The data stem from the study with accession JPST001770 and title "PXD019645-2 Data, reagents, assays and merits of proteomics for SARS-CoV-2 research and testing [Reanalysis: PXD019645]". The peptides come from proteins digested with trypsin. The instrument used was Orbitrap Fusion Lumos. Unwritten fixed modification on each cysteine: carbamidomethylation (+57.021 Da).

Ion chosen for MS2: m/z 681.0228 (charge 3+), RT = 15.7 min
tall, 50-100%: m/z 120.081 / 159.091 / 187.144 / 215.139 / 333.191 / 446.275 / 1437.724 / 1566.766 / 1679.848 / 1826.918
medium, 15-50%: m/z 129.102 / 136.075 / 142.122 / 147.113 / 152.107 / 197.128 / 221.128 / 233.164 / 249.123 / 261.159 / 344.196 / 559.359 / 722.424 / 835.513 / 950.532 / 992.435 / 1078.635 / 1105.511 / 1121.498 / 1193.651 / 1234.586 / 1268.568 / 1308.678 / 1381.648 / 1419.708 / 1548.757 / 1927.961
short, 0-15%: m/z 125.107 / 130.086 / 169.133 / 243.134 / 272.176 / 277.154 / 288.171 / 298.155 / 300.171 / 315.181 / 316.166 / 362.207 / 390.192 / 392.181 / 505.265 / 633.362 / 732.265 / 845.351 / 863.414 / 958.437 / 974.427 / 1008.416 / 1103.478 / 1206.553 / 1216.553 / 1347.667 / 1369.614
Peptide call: LTFLEEDDKDLYILWK
Match confidence: 0.99
Precursor error: +0.5 ppm
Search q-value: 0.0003
Residues the ladder does not order: none
Ion assignments:
120.081	F immonium
129.102	y1-H2O
130.086	y1-NH3
136.075	Y immonium
147.113	y1
159.091	W immonium
187.144	a2
197.128	b2-H2O
215.139	b2
221.128	internal TF-CO
233.164	internal FL-CO
243.134	internal LE
249.123	internal TF
261.159	internal FL
272.176	internal LW-CO
277.154	internal LY
300.171	internal LW
315.181	y2-H2O
316.166	y2-NH3
333.191	y2
344.196	b3-H2O
362.207	b3
392.181	internal DLY
446.275	y3
505.265	internal DLYI
559.359	y4
722.424	y5
835.513	y6
950.532	y7
1078.635	y8
1193.651	y9
1206.553	b10
1308.678	y10
1419.708	y11-H2O
1437.724	y11
1548.757	y12-H2O
1566.766	y12
1679.848	y13
1826.918	y14
1927.961	y15